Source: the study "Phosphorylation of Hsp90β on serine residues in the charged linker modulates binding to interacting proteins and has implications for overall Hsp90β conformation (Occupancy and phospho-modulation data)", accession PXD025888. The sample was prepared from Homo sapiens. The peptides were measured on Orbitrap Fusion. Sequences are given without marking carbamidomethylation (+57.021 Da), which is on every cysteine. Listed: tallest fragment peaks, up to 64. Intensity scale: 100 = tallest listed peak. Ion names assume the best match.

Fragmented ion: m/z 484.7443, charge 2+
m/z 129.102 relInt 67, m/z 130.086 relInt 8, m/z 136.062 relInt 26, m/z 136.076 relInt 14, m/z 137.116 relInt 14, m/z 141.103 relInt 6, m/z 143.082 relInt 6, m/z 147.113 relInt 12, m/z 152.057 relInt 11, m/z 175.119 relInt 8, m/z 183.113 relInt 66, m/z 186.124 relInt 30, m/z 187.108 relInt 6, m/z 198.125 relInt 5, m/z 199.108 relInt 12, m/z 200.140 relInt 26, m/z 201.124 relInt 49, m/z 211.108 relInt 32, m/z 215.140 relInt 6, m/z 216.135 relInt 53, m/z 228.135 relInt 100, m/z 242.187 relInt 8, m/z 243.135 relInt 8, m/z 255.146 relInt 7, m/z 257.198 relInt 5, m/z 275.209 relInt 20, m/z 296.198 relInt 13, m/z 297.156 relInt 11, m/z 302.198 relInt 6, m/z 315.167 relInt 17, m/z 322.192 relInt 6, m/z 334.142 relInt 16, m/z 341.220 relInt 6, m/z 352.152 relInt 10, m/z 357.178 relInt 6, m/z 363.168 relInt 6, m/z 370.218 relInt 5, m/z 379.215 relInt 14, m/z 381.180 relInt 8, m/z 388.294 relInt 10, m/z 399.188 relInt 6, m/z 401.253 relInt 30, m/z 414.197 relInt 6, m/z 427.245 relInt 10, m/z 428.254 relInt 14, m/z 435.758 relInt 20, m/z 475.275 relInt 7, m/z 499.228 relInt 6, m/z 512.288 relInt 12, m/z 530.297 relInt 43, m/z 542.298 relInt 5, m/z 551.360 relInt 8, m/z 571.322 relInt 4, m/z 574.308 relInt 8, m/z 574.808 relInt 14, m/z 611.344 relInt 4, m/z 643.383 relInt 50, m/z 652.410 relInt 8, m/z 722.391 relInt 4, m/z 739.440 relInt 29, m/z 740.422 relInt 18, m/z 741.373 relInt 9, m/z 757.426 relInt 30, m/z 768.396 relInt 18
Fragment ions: 147.113 (y1) | 499.228 (y4) | 228.135 (b2) | 341.220 (b3) | 129.102 (y1-H2O) | 130.086 (y1-NH3) | 216.135 (y2-H3PO4) | 401.253 (y4-H3PO4) | 530.297 (y5-H3PO4) | 643.383 (y6-H3PO4) | 322.192 (y6-H3PO4(2+)) | 757.426 (y7-H3PO4) | 379.215 (y7-H3PO4(2+)) | 211.108 (b2-NH3) | 200.140 (a2) | 435.758 (precursor-H3PO4(2+)) | 186.124 (internal-GK) | 215.140 (internal-IE-CO) | 243.135 (internal-IE) | 297.156 (internal-EGK-H2O) | 315.167 (internal-EGK) | 357.178 (internal-NIE) | 414.197 (internal-NIEG) | 428.254 (internal-IEGK)
Peptide candidates:
  LNIEGKS(ph)K, high, 99%
Mods: phosphorylation on S7; Monoisotopic mass: 967.4740 Da; Intensity explained: 55%; Bond coverage: 4 of 7; Taxon: Homo sapiens; Precursor neutral mass: 967.474 Da; Residues whose order the peaks leave open: L1-N2, G5-S7